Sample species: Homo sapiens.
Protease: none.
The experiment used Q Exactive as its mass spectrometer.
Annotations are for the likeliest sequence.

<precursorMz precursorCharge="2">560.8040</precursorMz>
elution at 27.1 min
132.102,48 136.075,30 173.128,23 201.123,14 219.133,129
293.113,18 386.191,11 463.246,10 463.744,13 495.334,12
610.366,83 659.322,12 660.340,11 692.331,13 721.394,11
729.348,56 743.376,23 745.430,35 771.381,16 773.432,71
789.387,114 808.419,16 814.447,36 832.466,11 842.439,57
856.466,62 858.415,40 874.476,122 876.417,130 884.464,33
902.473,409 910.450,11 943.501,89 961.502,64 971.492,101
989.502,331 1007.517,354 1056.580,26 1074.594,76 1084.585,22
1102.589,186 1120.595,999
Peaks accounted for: {"y1": 132.10, "y2": 219.13, "y7": 910.45, "y8": 1007.52, "b4": 495.33, "b5": 610.37, "b6": 773.43, "b7": 902.47, "b8": 989.50, "y2-H2O": 201.12, "b7-H2O": 884.46, "b8-H2O": 971.49, "a6": 745.43, "a7": 874.48, "a8": 961.50, "parent": 1120.60, "YE internal": 293.11, "PRKDY internal": 660.34, "PRKDYE internal": 789.39, "imm. Y": 136.08}
Potential peptides:
- LPRKDYESL: 0.99
Formula: C50H81N13O16
Calculated mass: 1119.5924 Da
Precursor mass error: +0.9 ppm
Matched intensity: 76%
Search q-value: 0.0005
Protein match: H(+)/Cl(-) exchange transporter 6 (CLCN6, P51797)
Protein's organism: Homo sapiens
Observed mass: 1119.593 Da